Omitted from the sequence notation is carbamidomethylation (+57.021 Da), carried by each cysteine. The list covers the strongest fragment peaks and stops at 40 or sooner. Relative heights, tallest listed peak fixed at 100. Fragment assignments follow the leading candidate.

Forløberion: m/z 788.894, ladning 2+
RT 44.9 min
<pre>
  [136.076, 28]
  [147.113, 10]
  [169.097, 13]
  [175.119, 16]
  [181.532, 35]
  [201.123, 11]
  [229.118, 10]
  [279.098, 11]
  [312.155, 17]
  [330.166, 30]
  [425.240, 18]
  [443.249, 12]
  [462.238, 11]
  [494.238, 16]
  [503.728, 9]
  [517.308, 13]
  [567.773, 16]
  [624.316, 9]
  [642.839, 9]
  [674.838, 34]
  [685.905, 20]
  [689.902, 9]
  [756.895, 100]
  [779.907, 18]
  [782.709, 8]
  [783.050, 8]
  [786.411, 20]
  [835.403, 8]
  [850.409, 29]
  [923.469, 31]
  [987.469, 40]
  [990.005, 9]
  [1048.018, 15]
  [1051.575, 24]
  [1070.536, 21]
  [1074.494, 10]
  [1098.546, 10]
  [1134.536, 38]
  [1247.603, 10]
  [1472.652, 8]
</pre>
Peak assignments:
mz,ion
756.90,parent-CH4SO^2+
987.47,y8
1134.54,y9
674.84,y11^2+
923.47,y8-CH4SO
330.17,b3
850.41,y7
1070.54,y9-CH4SO
786.41,y7-CH4SO
425.24,b4-H2O
312.16,b3-H2O
175.12,y1
567.77,y9^2+
494.24,y8^2+
517.31,y4
443.25,b4
462.24,y8-CH4SO^2+
201.12,a2
229.12,b2
624.32,y10^2+
642.84,y11-CH4SO^2+
Leading candidate: DITLFHAM(+15.99)DTLQR
Assignment confidence: 0.99
Modifications: oxidation on M8
Theoretical neutral mass: 1575.7715 Da
Matched intensity: 66%
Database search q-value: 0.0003
Protein's organism: Homo sapiens
Observed mass: 1575.773 Da

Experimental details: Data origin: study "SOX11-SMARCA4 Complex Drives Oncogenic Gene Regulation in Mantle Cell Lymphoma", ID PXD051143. The sample was sourced from Homo sapiens. Recorded for this sample: strain: JVM2; material: nuclear protein extract; genotype: BioID2 only (control); treatment: doxycycline 0.1 ug/mL and biotin 50 uM; time: 24 h; extract: streptavidin pull-down of biotinylated proteins. The peptides result from digestion with trypsin. Acquired on Orbitrap Fusion Lumos with HCD.